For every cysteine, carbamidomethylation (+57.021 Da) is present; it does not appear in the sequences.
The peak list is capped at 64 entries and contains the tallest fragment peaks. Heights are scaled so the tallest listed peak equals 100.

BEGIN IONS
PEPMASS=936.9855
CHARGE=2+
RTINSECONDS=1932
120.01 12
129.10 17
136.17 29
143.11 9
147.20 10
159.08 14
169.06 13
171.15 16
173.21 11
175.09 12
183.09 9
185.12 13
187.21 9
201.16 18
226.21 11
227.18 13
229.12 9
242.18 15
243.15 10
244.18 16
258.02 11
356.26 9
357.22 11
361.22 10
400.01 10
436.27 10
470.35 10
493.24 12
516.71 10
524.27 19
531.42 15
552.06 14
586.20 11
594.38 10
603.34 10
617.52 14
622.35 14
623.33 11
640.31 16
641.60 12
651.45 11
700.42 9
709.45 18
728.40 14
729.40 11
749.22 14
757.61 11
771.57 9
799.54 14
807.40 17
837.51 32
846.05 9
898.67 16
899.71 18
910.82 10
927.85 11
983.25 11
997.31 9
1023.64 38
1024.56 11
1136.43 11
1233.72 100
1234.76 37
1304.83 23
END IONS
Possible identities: {"VAIGNNAPISVQSMTNTR": "99%"}
Theoretical neutral mass: 1871.9523 Da; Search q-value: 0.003; Observed mass: 1871.956 Da; Stretches of unproven order: V1-A2, I3-N6, P8-I9, S10-V11, M14-T17
Assignments:
  1233.72 y11
  1023.64 y9
  1234.76 y11 iso1
  837.51 y7
  1304.83 y12
  709.45 y6
  640.31 b7
  171.15 b2
  617.52 y11^2
  622.35 y5
  175.09 y1
  1024.56 y9 iso1

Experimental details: Species sampled: Buchnera aphidicola str. APS (Acyrthosiphon pisum). Recorded for this sample: strain: APS (symbiont of Acyrthosiphon pisum); material: Buchnera cells isolated from pea aphids; host: Acyrthosiphon pisum line LSR1, 4th instar. The proteins underwent trypsin digestion. Acquisition was done on Orbitrap Fusion. Expect fragment mass errors of up to 0.5 m/z.